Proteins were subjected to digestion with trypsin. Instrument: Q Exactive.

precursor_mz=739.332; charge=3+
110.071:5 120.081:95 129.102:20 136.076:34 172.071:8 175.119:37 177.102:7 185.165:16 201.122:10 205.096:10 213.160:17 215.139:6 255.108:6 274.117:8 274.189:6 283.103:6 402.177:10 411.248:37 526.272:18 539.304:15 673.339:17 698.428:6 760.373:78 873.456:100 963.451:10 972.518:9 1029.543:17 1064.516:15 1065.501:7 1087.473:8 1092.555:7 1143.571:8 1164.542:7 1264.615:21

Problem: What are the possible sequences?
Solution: FGNGAYNSM(ox)DNGVLSFDHVR 0.99

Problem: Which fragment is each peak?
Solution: immonium H (110.071); immonium F (120.081); immonium Y (136.076); internal GN (172.071); y1 (175.119); a2 (177.102); internal VL-CO (185.165); internal LS (201.122); b2 (205.096); internal VL (213.160); y2 (274.189); y3 (411.248); y4 (526.272); y5 (673.339); y6 (760.373); y7 (873.456); y8 (972.518); y9 (1029.543)

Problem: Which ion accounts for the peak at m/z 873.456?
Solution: What appears at m/z 873.456 is y7, namely the last 7 residues (LSFDHVR), charge 1+.